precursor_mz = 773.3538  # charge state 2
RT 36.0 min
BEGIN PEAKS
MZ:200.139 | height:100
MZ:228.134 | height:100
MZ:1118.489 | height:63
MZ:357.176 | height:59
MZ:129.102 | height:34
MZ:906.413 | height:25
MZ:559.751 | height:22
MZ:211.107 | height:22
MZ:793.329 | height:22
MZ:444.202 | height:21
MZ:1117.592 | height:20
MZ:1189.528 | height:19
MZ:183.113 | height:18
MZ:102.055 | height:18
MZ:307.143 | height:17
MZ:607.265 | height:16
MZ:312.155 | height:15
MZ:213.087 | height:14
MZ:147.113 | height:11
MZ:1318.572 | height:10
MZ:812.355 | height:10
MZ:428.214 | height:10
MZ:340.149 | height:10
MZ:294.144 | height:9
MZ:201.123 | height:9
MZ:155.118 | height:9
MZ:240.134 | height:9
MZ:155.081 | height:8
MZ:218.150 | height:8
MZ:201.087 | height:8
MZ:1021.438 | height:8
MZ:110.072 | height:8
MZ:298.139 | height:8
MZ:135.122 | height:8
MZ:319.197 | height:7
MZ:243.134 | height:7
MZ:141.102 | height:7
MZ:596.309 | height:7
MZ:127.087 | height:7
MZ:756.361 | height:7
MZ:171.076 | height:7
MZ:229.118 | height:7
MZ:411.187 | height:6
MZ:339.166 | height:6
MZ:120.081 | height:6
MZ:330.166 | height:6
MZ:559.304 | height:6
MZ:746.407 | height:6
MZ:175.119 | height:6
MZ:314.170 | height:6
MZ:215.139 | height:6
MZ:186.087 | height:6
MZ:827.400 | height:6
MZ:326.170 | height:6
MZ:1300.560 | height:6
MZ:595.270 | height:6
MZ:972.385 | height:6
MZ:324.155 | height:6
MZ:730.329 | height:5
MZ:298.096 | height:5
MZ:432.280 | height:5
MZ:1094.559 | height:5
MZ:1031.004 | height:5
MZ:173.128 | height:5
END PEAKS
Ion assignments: y1 = 147.113; y2 = 307.143; y3 = 444.202; y4 = 607.265; y6 = 793.329; y7 = 906.413; y8 = 1021.438; y9 = 1118.489; y9++ = 559.751; y10 = 1189.528; y10++ = 595.270; y11 = 1318.572; b2 = 228.134; b3 = 357.176; b4 = 428.214; y1-H2O = 129.102; y11-H2O = 1300.560; b2-NH3 = 211.107; b3-H2O = 339.166; b3-NH3 = 340.149; b4-NH3 = 411.187; a2 = 200.139; internal EA = 201.087; internal DI-CO = 201.123; internal PD = 213.087; internal LE-CO = 215.139; internal DI = 229.118; internal LE = 243.134; internal HC[Carbamidomethyl] = 298.096; internal EAP = 298.139; internal LEA = 314.170; internal PDI = 326.170; imm(E) = 102.055; imm(H) = 110.072
Best hit: NLEAPDIGEYHC[Carbamidomethyl]K
Estimated confidence: 99%
Modified residues: carbamidomethylation on C12; Precursor error: +0.1 ppm; Explained intensity: 75%; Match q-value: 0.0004; From protein: Titin (Ttn, A2ASS6); Position in protein: 7407-7419; Observed mass: 1544.693 Da; Peptide ends: one end was not made by the enzyme; Stretches of unproven order: N1-L2, G8-E9

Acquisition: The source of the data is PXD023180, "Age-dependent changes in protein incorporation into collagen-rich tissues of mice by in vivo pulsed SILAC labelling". The specimen is from Mus musculus. Experimental condition: treatment: pulsed SILAC heavy lysine diet. Protein cleavage by trypsin. Fragmentation was carried out by HCD.